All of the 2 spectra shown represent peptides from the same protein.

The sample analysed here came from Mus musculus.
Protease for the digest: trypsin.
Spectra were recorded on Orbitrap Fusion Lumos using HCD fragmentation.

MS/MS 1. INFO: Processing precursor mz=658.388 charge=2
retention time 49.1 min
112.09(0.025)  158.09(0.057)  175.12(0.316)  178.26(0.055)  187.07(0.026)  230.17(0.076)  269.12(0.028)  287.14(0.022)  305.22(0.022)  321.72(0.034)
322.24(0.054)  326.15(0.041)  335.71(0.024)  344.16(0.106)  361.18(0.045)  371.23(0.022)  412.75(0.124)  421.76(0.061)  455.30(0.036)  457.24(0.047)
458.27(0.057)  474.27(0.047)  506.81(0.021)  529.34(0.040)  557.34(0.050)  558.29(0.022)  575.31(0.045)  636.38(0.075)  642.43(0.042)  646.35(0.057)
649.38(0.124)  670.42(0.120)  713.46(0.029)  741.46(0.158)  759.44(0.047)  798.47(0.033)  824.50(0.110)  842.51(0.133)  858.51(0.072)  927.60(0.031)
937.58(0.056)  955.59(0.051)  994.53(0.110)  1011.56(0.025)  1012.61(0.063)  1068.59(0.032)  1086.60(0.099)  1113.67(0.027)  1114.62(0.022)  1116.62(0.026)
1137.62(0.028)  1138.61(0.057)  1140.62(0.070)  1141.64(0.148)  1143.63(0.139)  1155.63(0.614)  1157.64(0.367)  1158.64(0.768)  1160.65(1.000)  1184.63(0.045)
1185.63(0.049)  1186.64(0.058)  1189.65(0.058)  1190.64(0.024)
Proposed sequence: [TMTpro]-H[Oxidation]VLATLGER [0.90]
Peak labels: 112.09 (imm(R-NH3)) | 158.09 (y1-NH3) | 175.12 (y1) | 287.14 (y2-NH3) | 305.22 (intact tag) | 344.16 (y3-NH3) | 361.18 (y3) | 371.23 (b4^2) | 412.75 (b5-H2O^2) | 421.76 (b5^2) | 457.24 (y4-NH3) | 458.27 (b1) | 474.27 (y4) | 506.81 (b7^2) | 529.34 (a2) | 557.34 (b2) | 558.29 (y5-NH3) | 575.31 (y5) | 642.43 (a3) | 646.35 (y6) | 649.38 (prec-H2O^2) | 670.42 (b3) | 713.46 (a4) | 741.46 (b4) | 759.44 (y7) | 824.50 (b5-H2O) | 842.51 (b5) | 858.51 (y8) | 927.60 (a6) | 937.58 (b6-H2O) | 955.59 (b6) | 1012.61 (b7)

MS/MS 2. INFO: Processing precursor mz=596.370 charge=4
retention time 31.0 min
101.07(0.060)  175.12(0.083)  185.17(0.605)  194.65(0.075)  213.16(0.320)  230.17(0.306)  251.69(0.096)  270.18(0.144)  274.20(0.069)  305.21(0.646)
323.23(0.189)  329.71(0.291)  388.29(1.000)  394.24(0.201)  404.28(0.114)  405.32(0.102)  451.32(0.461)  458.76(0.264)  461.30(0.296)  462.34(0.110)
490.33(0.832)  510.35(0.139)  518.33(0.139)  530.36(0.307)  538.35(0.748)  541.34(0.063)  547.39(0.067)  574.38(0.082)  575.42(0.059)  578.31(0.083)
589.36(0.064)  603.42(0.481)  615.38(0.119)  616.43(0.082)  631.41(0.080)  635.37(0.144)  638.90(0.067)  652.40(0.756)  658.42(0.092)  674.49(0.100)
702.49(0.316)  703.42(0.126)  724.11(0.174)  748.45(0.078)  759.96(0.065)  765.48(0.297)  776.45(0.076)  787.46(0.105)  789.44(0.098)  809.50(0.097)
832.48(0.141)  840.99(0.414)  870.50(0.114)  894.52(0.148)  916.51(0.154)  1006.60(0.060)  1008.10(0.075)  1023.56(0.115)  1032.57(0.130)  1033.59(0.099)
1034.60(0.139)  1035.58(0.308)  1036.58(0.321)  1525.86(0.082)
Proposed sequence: VLGK[TMTpro]PK[TMTpro]QEELNSK[TMTpro] [0.99]
Peak labels: 101.07 (imm(Q)) | 185.17 (a2) | 213.16 (b2) | 270.18 (b3) | 305.21 (intact tag) | 451.32 (y1) | 538.35 (y2) | 603.42 (internal-LGK[TMTpro]) | 616.43 (b6^2) | 635.37 (y3-NH3) | 652.40 (y3) | 658.42 (internal-PK[TMTpro]Q) | 674.49 (a4) | 702.49 (b4) | 724.11 (y11^3) | 748.45 (y4-NH3) | 765.48 (y4) | 787.46 (internal-PK[TMTpro]QE) | 809.50 (b9^2) | 832.48 (y9-NH3^2) | 840.99 (y9^2) | 894.52 (y5) | 916.51 (internal-PK[TMTpro]QEE) | 1023.56 (y6)

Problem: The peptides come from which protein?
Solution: Myosin light chain 3 (Myl3, P09542).

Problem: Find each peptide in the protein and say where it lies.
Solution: VLGKPKQEELNSK (104-116), HVLATLGER (164-172).

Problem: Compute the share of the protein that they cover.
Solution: 22/204 residues (11%).